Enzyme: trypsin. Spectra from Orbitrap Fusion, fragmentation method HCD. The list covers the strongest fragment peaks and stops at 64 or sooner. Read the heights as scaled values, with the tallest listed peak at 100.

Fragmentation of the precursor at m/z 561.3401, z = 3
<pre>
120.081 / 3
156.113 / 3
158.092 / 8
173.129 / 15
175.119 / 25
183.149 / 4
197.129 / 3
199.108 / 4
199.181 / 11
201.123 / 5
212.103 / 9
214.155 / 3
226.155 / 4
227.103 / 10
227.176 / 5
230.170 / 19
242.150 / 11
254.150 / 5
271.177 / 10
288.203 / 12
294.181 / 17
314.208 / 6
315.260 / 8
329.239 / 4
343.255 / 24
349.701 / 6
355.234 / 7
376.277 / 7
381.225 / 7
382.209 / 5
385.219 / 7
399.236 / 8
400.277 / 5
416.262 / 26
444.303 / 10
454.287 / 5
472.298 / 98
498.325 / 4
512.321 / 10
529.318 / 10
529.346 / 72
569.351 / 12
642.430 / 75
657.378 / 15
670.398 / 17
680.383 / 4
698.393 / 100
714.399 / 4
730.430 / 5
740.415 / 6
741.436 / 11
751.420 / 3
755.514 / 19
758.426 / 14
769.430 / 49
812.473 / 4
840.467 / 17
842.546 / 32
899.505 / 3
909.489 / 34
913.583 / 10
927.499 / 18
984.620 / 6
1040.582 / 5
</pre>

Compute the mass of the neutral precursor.
1680.998 Da, i.e. (m/z − 1.00728) × 3.

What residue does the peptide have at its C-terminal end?
Arginine, R.

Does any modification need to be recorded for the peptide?
Yes, the peptide is modified: a TMT 6/10/11-plex tag on the N-terminus.

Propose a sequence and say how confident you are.
(+229.16)-LEPEAASLLLQLR (99%)

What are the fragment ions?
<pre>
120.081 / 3 unassigned
156.113 / 3 unassigned
158.092 / 8 y1-NH3
173.129 / 15 int(SL-CO)
175.119 / 25 y1
183.149 / 4 unassigned
197.129 / 3 unassigned
199.108 / 4 int(EP-CO)
199.181 / 11 int(LL-CO)
201.123 / 5 int(SL)
212.103 / 9 unassigned
214.155 / 3 int(LQ-CO)
226.155 / 4 unassigned
227.103 / 10 int(EP)
227.176 / 5 int(LL)
230.170 / 19 tag ion
242.150 / 11 int(LQ)
254.150 / 5 unassigned
271.177 / 10 y2-NH3
288.203 / 12 y2
294.181 / 17 unassigned
314.208 / 6 int(SLL)
315.260 / 8 a1
329.239 / 4 unassigned
343.255 / 24 b1
349.701 / 6 unassigned
355.234 / 7 int(LLQ)
376.277 / 7 unassigned
381.225 / 7 unassigned
382.209 / 5 unassigned
385.219 / 7 unassigned
399.236 / 8 y3-NH3
400.277 / 5 unassigned
416.262 / 26 y3
444.303 / 10 a2
454.287 / 5 b2-H2O
472.298 / 98 b2
498.325 / 4 unassigned
512.321 / 10 y4-NH3
529.318 / 10 unassigned
529.346 / 72 y4
569.351 / 12 b3
642.430 / 75 y5
657.378 / 15 unassigned
670.398 / 17 a4
680.383 / 4 b4-H2O
698.393 / 100 b4
714.399 / 4 unassigned
730.430 / 5 unassigned
740.415 / 6 unassigned
741.436 / 11 a5
751.420 / 3 b5-H2O
755.514 / 19 y6
758.426 / 14 unassigned
769.430 / 49 b5
812.473 / 4 a6
840.467 / 17 b6
842.546 / 32 y7
899.505 / 3 a7
909.489 / 34 b7-H2O
913.583 / 10 y8
927.499 / 18 b7
984.620 / 6 y9
1040.582 / 5 b8
</pre>

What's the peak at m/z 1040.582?
m/z 1040.582 is assigned as b8, that is, the first 8 residues (LEPEAASL), charge 1+.

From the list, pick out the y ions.
y1, y2, y3, y4, y5, y6, y7, y8 and y9.

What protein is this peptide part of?
3'-5' RNA helicase YTHDC2 (Ythdc2, A0A8I5ZKH1), residues 1119 to 1131.